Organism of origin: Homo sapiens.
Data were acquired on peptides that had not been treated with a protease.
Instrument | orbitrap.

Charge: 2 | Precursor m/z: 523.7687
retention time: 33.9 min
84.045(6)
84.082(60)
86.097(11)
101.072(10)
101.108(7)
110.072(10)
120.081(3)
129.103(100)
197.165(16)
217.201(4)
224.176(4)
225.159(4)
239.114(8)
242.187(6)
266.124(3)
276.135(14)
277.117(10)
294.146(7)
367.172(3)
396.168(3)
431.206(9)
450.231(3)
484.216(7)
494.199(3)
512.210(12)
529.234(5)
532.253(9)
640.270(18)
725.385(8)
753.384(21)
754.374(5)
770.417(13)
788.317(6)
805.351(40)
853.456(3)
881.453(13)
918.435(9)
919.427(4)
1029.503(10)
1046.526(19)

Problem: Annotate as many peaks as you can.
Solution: 294.146 y2 +QF; 431.206 y3 +H; 532.253 y4 +T; 805.351 y7 +SAD; 918.435 y8 +I; 242.187 b2 +KI; 753.384 b7; 881.453 b8 +Q; 276.135 y2-H2O; 277.117 y2-NH3; 788.317 y7-NH3; 224.176 b2-H2O; 225.159 b2-NH3; 101.108 a1; 853.456 a8; 1046.526 parent; 367.172 internal THQ; 84.045 immonium Q-NH3; 84.082 immonium K-NH3; 86.097 immonium L/I; 101.072 immonium Q; 110.072 immonium H; 120.081 immonium F

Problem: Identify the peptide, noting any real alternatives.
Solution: KISADTHQF (0.99)